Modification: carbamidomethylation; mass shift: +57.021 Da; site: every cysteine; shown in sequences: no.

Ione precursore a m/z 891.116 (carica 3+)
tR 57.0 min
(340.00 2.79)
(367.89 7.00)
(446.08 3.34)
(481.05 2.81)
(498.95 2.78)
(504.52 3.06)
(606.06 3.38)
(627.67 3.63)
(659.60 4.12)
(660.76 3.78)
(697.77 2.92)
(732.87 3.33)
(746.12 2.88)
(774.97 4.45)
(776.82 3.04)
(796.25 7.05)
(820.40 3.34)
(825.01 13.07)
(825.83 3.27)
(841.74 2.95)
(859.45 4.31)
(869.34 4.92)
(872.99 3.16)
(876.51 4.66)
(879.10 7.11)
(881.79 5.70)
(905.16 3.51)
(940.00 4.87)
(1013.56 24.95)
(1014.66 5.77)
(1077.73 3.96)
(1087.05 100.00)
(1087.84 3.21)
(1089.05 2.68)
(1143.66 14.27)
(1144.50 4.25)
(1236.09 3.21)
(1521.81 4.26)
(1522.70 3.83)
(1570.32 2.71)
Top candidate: EANAIFFVMGQFLTNEQAREDIK
Posterior probability: 0.99
Formula: C119H183N31O37S
Monoisotopic mass: 2670.3112 Da
Organism: Trichococcus patagoniensis
Observed mass: 2670.326 Da
Order not fixed by the main ion series: E1-A2, N3-A4, V8-M9, G10-E16, Q17-K23
Peak identities: {"825.01": "y14++", "859.45": "y7", "940.00": "y16++", "1013.56": "y17++", "1087.05": "y18++", "1143.66": "y19++", "1236.09": "y21++"}

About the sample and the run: The analysed material came from Trichococcus patagoniensis. Experimental condition: strain: DSM 18806T; material: cells; treatment: growth at 30 °C; extract: French press lysate, in-gel tryptic digest; fraction: gel slice a. Digestion of the proteins employed trypsin. Acquired on LTQ Orbitrap with CID. Fragment m/z values are accurate only to about 0.5.